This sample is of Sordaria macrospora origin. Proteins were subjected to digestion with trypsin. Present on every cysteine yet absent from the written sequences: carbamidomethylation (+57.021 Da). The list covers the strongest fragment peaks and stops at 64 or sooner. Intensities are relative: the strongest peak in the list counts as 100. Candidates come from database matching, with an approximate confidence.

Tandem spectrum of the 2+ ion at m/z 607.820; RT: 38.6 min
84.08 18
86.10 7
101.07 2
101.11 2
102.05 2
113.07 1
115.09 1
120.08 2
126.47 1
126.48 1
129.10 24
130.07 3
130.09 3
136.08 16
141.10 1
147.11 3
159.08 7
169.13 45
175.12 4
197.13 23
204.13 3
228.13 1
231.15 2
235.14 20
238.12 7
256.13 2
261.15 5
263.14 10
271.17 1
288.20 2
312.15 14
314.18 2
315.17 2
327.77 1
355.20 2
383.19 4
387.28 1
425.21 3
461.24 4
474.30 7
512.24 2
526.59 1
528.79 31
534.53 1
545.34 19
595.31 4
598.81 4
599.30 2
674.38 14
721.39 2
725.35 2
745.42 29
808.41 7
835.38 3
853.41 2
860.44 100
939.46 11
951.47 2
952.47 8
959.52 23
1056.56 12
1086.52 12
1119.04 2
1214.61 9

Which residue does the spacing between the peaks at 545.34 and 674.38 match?
Spacing 129.04 -> glutamate (E), residue mass 129.04.

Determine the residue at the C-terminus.
Arginine [R].

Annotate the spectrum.
175.12 y1 +R | 288.20 y2 +L | 387.28 y3 +V | 474.30 y4 +S | 545.34 y5 +A | 674.38 y6 +E | 745.42 y7 +A | 860.44 y8 +D | 959.52 y9 +V | 1056.56 y10 +P | 528.79 y10++ | 159.08 b2 +GT | 256.13 b3 +P | 355.20 b4 +V | 271.17 y2-NH3 | 238.12 b3-H2O | 228.13 a3 | 598.81 prec-H2O++ | 169.13 internal-PV-CO | 197.13 internal-PV | 312.15 internal-PVD | 383.19 internal-PVDA | 512.24 internal-PVDAE | 86.10 imm(L/I) | 102.05 imm(E)

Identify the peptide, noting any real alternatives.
{"GTPVDAEASVLR": 0.99}

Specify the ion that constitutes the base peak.
That peak, m/z 860.44, is y8: the last 8 residues (DAEASVLR), charge 1+.

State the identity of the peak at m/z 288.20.
The annotation at m/z 288.20 is y2, which stands for the last 2 residues (LR), charge 1+.

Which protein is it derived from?
Ankyrin repeat protein (SMACR_09124, A0A8S8ZE67), residues 463 to 474; it is shared, with other genes numbering 1.

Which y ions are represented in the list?
y1, y2, y3, y4, y5, y6, y7, y8, y9 and y10.